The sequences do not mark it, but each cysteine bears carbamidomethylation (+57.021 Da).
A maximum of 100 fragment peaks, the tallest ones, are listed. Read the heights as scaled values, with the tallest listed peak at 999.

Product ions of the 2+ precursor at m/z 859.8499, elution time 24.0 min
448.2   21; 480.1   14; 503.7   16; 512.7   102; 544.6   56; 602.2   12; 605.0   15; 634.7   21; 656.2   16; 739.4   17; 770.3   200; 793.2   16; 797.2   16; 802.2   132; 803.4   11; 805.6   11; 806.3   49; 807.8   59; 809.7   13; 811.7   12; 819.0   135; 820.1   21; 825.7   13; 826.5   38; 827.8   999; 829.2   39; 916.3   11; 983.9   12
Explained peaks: 544.6 = y9^2, 802.2 = y14^2
Candidates:
* DAAEEDERM(+15.99)YGSSSR (confidence 0.90)
PTMs: oxidation on M9; Precursor error: +0.2 ppm; Intensity explained: 9%; Bond coverage: 2 of 14; Protein match: Protein bassoon (Bsn, O88737); Location: 3438-3452; Observed mass: 1717.685 Da

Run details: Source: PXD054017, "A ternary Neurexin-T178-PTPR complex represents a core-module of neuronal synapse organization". Species listed for the study: Mus musculus and Rattus norvegicus. The sample: material: brain membrane fraction; treatment: affinity purification with anti-NRX1A; method: Orbitrap Elite, CID top10. Proteolysis: trypsin. The method of fragmentation was CID. Fragment tolerance: 0.5 m/z.